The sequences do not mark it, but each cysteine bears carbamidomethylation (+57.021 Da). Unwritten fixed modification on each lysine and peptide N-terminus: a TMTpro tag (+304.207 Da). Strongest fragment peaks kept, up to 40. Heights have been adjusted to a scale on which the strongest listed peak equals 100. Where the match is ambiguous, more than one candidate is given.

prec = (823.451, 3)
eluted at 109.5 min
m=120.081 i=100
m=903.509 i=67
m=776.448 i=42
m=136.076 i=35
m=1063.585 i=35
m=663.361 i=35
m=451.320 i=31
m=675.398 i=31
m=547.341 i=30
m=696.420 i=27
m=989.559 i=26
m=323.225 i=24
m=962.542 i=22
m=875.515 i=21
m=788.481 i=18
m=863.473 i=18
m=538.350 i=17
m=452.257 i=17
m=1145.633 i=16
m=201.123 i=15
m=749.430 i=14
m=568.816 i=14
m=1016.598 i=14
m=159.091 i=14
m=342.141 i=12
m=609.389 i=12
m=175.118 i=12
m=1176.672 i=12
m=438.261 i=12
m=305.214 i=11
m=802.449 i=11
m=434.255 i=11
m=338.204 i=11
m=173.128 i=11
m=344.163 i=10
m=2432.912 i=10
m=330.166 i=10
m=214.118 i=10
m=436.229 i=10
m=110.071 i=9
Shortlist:
#1 EIQLDLEM[Oxidation]ITVNTVINFR, confident, 99%
PTMs: oxidation on M8 | Calculated monoisotopic mass: 2467.3317 Da | Matched intensity: 56% | Bonds covered: 14 of 17 | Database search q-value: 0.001 | Source protein: Fibulin-5 (FBLN5, Q9UBX5) | Organism: Homo sapiens | Observed mass: 2467.331 Da | Order taken from the database: T13-I15, N16-F17
Matched peaks: 120.081 [Imm-F], 173.128 [internal TV-CO], 175.118 [y1], 201.123 [internal TV], 214.118 [internal VN], 305.214 [tag ion], 434.255 [b1], 436.229 [y3], 547.341 [b2], 675.398 [b3], 749.430 [y6], 788.481 [b4], 863.473 [y7], 875.515 [a5], 903.509 [b5], 962.542 [y8], 1016.598 [b6], 1063.585 [y9], 1145.633 [b7], 1176.672 [y10]

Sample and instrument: The sample was taken from Homo sapiens. Enzymatic digestion was performed using trypsin. Acquired on Orbitrap Exploris 480 with HCD.